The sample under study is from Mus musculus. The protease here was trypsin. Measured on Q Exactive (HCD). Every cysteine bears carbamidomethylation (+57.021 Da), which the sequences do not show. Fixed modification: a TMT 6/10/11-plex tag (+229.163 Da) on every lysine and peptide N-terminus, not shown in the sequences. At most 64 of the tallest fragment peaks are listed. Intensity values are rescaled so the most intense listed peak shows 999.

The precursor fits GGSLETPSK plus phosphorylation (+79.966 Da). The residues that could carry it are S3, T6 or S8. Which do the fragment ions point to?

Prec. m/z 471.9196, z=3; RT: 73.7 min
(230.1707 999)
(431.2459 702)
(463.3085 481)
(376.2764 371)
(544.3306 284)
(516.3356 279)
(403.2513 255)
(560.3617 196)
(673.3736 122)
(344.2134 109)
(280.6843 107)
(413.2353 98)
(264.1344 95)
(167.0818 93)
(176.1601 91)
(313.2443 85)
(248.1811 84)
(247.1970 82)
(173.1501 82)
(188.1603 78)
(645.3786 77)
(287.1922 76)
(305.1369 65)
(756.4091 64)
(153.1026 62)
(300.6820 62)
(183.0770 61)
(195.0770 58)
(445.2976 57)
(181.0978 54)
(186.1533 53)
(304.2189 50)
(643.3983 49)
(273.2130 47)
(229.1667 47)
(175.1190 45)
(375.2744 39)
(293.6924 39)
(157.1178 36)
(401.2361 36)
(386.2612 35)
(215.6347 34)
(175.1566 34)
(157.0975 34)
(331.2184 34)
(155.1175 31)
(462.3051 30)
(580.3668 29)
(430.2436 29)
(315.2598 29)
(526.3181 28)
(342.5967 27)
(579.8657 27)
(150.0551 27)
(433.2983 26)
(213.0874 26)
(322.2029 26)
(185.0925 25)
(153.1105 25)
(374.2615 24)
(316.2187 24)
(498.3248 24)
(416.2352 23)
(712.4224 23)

Site assignment: T6 (GGSLET(+79.97)PSK). Evidence: y3^2 at 280.6843, y2 at 463.3085 and y3 at 560.3617. Fits T6. Does not fit S8. Localization to T6 is in line with b3 at 431.2459, b4 at 544.3306 and b5 at 673.3736; localization to S3 is not.

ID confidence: almost certain, 99%
Marked peaks: 157.0975 [int. PS-28], 167.0818 [int. PS-18], 185.0925 [int. PS], 230.1707 [cleaved tag], 280.6843 [y3^2], 287.1922 [b1], 316.2187 [a2], 322.2029 [y4-98^2], 344.2134 [b2], 376.2764 [y1], 403.2513 [a3], 413.2353 [b3-18], 431.2459 [b3], 445.2976 [y2-18], 463.3085 [y2], 516.3356 [a4], 526.3181 [b4-18], 544.3306 [b4], 560.3617 [y3], 643.3983 [y4-98], 645.3786 [a5], 673.3736 [b5], 756.4091 [b6-98]